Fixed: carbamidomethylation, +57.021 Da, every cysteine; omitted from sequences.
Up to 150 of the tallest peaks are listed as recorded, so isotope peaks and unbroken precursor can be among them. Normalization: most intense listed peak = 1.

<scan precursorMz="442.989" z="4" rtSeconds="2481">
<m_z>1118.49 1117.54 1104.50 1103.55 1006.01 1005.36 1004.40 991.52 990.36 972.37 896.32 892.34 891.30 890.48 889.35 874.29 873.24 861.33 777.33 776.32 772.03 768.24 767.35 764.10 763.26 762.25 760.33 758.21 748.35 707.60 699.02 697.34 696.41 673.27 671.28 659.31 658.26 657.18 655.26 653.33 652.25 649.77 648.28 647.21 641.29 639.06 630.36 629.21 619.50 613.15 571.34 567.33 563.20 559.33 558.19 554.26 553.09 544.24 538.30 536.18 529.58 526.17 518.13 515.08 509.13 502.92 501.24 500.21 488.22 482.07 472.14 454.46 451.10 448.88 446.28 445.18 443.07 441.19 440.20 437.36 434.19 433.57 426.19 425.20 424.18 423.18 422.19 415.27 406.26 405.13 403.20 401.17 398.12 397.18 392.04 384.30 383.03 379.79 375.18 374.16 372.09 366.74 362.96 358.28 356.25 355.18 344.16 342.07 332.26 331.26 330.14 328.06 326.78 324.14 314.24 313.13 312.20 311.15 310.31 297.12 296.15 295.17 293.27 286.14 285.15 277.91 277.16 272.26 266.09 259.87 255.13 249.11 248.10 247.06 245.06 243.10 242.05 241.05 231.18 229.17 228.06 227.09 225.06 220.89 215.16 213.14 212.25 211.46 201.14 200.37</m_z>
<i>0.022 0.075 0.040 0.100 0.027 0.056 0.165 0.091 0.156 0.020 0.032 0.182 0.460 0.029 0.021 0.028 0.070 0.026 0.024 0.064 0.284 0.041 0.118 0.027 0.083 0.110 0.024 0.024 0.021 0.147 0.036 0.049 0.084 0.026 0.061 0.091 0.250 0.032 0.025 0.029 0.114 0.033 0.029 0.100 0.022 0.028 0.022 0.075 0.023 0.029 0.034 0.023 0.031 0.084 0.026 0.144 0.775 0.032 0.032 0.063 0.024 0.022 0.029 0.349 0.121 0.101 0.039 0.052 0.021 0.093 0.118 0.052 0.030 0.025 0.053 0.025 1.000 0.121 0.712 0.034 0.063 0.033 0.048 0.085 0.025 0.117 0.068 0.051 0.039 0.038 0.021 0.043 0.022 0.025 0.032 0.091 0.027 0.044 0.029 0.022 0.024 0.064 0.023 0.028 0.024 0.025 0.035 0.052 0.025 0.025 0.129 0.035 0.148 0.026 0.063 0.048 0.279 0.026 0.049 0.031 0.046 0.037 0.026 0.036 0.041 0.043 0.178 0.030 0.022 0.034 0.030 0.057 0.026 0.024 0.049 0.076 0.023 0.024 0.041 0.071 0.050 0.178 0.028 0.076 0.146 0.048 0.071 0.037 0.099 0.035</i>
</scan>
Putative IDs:
- LIEDRVFEDVIQHR (99%)
PTMs: none | Elemental formula: C78H125N23O24 | Calculated mass: 1767.9268 Da | Share of listed intensity explained: 38% | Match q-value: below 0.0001 | From protein: Xylose isomerase (xylA, P0CI80) | Organism: Bacillus subtilis | Residues the ladder does not order: D4-R5, V6-F7, H13-R14
What each peak is: b2 (227.09), y4²⁺ (277.16), y2 (312.20), b5²⁺ (314.24), y5²⁺ (326.78), y6²⁺ (384.30), y3-H2O (422.19), y3-NH3 (423.18), y3-NH3 13C (424.18), y3 (440.20), y3 13C (441.19), y11³⁺ (472.14), y12³⁺ (515.08), y4-NH3 (536.18), y4 (553.09), y4 13C (554.26), b9²⁺ (559.33), y5 (652.25), y5 13C (653.33), y11²⁺ (707.60), y6 (767.35), y6 13C (768.24), y12²⁺ (772.03), b7 (873.24), b7 13C (874.29), y7 (896.32), b9 (1117.54), b9 13C (1118.49)

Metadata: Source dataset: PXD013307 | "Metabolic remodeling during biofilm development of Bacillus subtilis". Taxon: Bacillus subtilis subsp. subtilis NCIB 3610 = ATCC 6051 = DSM 10. Sample conditions: strain: NCIB 3610; material: pellicle biofilm cells; time: 28 h. enzyme=trypsin. Fragmentation | HCD. Fragment m/z values are accurate only to about 0.5.